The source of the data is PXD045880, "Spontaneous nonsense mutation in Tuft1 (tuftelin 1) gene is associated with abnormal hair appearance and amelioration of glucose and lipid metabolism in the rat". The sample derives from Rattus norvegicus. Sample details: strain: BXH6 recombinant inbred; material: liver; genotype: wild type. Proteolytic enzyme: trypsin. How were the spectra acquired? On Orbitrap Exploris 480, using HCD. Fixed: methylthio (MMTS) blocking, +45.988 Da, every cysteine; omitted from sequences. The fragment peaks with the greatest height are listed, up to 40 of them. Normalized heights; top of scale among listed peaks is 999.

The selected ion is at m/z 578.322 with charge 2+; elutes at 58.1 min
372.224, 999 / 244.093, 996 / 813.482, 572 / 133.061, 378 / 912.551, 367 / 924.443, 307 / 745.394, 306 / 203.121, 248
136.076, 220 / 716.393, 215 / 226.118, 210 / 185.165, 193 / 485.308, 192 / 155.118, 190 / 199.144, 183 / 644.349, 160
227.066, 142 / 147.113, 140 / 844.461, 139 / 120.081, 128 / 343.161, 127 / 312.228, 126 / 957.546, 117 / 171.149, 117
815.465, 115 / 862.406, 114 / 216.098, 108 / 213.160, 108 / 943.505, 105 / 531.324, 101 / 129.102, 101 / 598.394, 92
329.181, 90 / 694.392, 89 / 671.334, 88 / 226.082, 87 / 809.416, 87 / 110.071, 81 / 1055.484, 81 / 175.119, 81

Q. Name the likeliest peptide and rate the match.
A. DQVSQLLPQK, confident, 99%

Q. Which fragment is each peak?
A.
372.224 y3+
244.093 b2+
813.482 y7+
912.551 y8+
226.118 int. PQ
485.308 y4+
227.066 b2-NH3+
147.113 y1+
343.161 b3+
216.098 a2+
129.102 y1-H2O+
598.394 y5+
329.181 int. SQL
671.334 b6+
226.082 b2-H2O+

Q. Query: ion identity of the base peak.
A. m/z 372.224: y3+, the last 3 residues (PQK), charge 1+.